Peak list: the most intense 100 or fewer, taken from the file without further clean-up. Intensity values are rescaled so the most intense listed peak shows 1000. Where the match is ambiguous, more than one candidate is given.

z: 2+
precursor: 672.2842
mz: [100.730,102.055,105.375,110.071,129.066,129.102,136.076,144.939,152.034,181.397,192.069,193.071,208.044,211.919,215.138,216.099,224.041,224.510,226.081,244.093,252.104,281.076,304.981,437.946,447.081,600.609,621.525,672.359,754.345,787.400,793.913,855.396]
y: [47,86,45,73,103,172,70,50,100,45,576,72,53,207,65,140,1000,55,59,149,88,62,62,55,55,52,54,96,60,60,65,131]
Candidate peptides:
* NENMTFEEAMK (0.90)
Chemical formula: C55H86N14O21S2
Calculated mass: 1342.5533 Da
Error: +0.4 ppm
Intensity explained: 20%
Backbone bonds with an ion: 3 of 10
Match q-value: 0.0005
Source protein: Exodeoxyribonuclease 7 small subunit (xseB, P54522)
Observed mass: 1342.554 Da
Peaks accounted for: 102.06: immonium E | 129.10: y1-H2O | 216.10: a2 | 226.08: b2-H2O | 244.09: b2 | 754.35: y6 | 855.40: y7

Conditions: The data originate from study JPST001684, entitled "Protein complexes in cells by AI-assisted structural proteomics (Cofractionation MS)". The sample derives from Bacillus subtilis subsp. subtilis str. 168. Sample details: strain: 168. Proteolytic enzyme: trypsin. The experiment used Q Exactive as its mass spectrometer.